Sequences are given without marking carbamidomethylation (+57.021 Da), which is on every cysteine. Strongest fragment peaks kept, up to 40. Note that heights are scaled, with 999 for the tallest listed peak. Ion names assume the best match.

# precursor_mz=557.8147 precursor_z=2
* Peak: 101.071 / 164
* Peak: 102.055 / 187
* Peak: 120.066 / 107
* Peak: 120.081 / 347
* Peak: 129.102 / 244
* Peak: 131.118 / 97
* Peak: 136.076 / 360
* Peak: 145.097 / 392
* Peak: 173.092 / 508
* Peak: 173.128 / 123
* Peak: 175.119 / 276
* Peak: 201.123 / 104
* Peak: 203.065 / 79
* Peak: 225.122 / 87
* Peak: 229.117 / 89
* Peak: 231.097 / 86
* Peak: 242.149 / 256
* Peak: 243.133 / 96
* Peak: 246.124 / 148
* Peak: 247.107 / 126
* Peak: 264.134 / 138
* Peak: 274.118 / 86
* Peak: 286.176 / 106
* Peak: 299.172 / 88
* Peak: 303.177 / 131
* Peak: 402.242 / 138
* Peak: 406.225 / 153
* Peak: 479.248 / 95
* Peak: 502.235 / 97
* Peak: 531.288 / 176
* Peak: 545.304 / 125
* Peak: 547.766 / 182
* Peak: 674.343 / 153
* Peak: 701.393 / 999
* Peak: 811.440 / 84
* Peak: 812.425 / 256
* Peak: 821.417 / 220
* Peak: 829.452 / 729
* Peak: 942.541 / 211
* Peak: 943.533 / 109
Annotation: y1 +R = 175.119; y2 +Q = 303.177; y3 +V = 402.242; y4 +E = 531.288; y6 +GL = 701.393; y7 +Q = 829.452; y8 +I = 942.541; b2 +TA = 173.092; b3 +I = 286.176; y7-H2O = 811.440; y7-NH3 = 812.425; y7-H2O++ = 406.225; a2 = 145.097; internal-EV-CO = 201.123; internal-LE-H2O = 225.122; internal-EV = 229.117; internal-IQ = 242.149; internal-LE = 243.133; internal-IQG = 299.172; immonium Q = 101.071; immonium E = 102.055
Ranked matches:
1. TAIQGLEVQR (confident, 99%)
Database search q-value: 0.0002
Observed mass: 1113.615 Da
Residues the ladder does not order: T1-A2, G5-L6

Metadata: Digestion protease: trypsin. Recorded with HCD fragmentation (instrument: Q Exactive HF).